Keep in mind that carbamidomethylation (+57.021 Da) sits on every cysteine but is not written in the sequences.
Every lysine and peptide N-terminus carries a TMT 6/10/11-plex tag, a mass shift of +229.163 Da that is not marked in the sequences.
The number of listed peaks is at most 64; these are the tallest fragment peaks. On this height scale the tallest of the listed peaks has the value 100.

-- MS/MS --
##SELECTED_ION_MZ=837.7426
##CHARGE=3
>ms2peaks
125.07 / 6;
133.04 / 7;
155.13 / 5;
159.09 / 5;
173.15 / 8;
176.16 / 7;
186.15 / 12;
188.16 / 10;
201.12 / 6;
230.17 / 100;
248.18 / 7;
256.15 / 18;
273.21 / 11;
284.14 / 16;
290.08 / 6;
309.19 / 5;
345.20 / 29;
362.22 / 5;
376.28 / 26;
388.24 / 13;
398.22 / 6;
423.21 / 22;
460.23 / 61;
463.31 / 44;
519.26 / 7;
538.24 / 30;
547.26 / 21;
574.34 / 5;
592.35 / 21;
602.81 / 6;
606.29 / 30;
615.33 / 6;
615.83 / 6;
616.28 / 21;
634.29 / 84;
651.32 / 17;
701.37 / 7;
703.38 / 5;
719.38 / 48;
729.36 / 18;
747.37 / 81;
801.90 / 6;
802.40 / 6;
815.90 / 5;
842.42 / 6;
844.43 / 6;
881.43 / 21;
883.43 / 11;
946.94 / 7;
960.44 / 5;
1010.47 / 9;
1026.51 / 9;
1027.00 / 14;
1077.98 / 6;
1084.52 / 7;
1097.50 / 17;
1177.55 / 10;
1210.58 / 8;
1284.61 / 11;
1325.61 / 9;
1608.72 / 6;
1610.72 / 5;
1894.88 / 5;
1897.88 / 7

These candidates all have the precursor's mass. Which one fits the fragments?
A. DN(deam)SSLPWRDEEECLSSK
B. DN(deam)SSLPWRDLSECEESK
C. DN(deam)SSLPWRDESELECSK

B. How many b and y ions match? 12 for A, 18 for B and 12 for C.

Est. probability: 99%
Explained peaks:
- 133.04: imm. C(cam)
- 159.09: imm. W
- 201.12: internal-SL
- 230.17: intact tag
- 256.15: internal-PW-28
- 284.14: internal-PW
- 290.08: internal-EC
- 345.20: b1
- 376.28: y1
- 460.23: b2
- 463.31: y2
- 519.26: a3
- 547.26: b3
- 574.34: y3-18
- 592.35: y3
- 606.29: a4
- 616.28: b4-18
- 634.29: b4
- 651.32: b9^2
- 703.38: y4-18
- 719.38: a5
- 729.36: b5-18
- 747.37: b5
- 815.90: b12^2
- 844.43: b6
- 881.43: y5
- 960.44: b14^2
- 1010.47: y6
- 1026.51: y15^2
- 1027.00: y15^2 13C
- 1097.50: y7
- 1210.58: y8
- 1284.61: b9-17
- 1325.61: y9